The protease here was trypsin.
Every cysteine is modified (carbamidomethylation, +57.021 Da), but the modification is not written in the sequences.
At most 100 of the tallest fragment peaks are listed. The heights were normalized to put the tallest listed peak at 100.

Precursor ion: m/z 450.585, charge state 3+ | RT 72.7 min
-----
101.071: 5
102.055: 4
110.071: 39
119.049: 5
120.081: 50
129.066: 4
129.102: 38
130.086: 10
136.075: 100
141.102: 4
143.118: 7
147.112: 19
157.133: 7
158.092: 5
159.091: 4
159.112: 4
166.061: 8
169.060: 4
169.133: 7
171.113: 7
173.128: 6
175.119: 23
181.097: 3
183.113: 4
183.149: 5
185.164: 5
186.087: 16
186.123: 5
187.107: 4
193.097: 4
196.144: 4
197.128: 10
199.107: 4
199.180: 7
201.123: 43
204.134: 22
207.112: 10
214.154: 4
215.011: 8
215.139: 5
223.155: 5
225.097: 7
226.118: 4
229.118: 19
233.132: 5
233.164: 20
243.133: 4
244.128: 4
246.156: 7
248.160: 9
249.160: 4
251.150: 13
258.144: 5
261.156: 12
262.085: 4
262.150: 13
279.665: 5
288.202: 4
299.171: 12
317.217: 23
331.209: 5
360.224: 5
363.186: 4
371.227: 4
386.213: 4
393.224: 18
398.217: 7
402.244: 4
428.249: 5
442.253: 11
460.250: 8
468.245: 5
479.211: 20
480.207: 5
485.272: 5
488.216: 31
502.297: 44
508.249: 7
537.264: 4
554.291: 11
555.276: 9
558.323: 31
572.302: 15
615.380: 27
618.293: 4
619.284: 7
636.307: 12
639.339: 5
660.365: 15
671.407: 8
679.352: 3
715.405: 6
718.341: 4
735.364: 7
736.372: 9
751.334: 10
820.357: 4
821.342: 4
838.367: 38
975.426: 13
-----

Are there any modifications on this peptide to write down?
No, there is none to report.

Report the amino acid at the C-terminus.
K, that is, lysine.

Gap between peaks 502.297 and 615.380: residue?
Between the peaks lies a gap of 113.083, matching leucine or isoleucine (L/I), for which the residue mass is 113.084.

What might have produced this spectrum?
KLENSYLGQIGK (high, 99%)

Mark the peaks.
{"101.071": "imm(Q)", "102.055": "imm(E)", "129.102": "y1-H2O", "130.086": "y1-NH3", "136.075": "imm(Y)", "147.112": "y1", "159.112": "y3²⁺", "186.123": "y2-H2O", "187.107": "y2-NH3", "204.134": "y2", "299.171": "internal LGQ", "317.217": "y3", "371.227": "b3", "428.249": "y4-NH3", "468.245": "b4-NH3", "485.272": "b4", "502.297": "y5", "554.291": "b5-H2O", "555.276": "b5-NH3", "572.302": "b5", "615.380": "y6", "718.341": "b6-NH3", "735.364": "b6"}

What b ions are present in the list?
b3, b4, b5 and b6.

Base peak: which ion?
m/z 136.075 corresponds to imm(Y), i.e. the immonium ion of tyrosine.

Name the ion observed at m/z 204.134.
At m/z 204.134 the ion is y2, which denotes the last 2 residues (GK), charge 1+.

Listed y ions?
y1, y2, y3, y5 and y6.